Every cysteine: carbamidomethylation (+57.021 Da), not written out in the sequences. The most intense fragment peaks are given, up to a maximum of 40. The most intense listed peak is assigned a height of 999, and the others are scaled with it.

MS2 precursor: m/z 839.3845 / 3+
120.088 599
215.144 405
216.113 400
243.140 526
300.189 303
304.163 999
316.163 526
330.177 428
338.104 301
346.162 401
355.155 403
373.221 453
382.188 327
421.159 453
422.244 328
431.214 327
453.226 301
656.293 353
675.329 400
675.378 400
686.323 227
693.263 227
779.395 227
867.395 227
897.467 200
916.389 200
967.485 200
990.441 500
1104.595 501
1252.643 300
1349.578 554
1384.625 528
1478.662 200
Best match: LLEDEGFESFMIDSLDGAQDER
Confidence in the match: tentative, 60%
Ion assignments: 304.163 (y2) | 453.226 (b4-H2O) | 675.329 (y6) | 990.441 (y9) | 1349.578 (y12) | 1478.662 (y13-H2O)

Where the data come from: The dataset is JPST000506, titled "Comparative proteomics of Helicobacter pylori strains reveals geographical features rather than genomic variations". Recorded for this sample: organism: Helicobacter pylori. Digestion protease: trypsin.